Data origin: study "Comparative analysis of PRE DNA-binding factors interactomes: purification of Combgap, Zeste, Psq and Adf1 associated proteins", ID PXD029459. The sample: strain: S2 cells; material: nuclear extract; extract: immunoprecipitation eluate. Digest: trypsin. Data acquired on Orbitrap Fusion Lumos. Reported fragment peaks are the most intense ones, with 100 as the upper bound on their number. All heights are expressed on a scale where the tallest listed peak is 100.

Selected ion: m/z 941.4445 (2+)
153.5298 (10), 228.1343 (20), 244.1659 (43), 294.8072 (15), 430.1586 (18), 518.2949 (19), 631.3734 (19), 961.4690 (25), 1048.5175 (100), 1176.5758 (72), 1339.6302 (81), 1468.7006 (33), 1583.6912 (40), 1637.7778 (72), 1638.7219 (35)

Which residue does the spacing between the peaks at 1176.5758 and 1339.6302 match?
Spacing 163.0544 -> tyrosine (Y), residue mass 163.0633.

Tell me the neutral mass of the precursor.
1880.874 Da, the result of (m/z minus 1.00728) times 2.

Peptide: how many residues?
It has 16 residues.

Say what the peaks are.
b2: 228.1343
y4: 518.2949
y5: 631.3734
y8: 961.4690
y9: 1048.5175
y10: 1176.5758
y11: 1339.6302
y12: 1468.7006
y13: 1583.6912

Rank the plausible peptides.
INADEYQSDNTLTELR
Estimated probability: 0.99